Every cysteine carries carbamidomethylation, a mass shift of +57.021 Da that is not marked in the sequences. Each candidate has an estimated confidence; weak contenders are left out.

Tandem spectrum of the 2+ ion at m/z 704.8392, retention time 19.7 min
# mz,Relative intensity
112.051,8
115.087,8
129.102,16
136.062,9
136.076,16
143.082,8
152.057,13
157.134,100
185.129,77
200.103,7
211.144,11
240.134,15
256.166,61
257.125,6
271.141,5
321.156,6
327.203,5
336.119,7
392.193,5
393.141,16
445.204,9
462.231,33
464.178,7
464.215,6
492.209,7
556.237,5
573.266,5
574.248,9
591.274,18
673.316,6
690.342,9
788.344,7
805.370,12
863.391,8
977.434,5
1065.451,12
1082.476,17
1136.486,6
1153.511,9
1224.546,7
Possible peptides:
#1 ALAAGGYDVEKNNS [99%]
PTMs: none
Explained intensity: 79%
Backbone bonds with an ion: 7 of 13
Protein match: Histone H1.5 (H1-5, P16401)
Position in protein: 68-81
Measured neutral mass: 1407.664 Da
Termini: one end was not made by the enzyme
Ions assigned: int(AA-CO) 115.087; imm Y 136.076; int(AA) 143.082; a2 157.134; b2 185.129; int(AAG) 200.103; b3 256.166; int(AAGG) 257.125; b4 327.203; int(GYD) 336.119; int(GGYD) 393.141; y4-NH3 445.204; y4 462.231; y5-H2O 573.266; y5-NH3 574.248; y5 591.274; y6-NH3 673.316; y6 690.342; y7-NH3 788.344; y7 805.370; y10-NH3 1065.451; y10 1082.476; y11-NH3 1136.486; y11 1153.511; y12 1224.546

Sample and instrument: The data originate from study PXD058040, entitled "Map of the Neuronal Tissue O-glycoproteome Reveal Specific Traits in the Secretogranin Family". Sample organism: Homo sapiens. Recorded for this sample: strain: SH-SY5Y; material: conditioned culture medium (secretome); genotype: wild type; medium: serum-free RPMI. The peptides come from proteins digested with trypsin. Spectra from Orbitrap Fusion, fragmentation method HCD.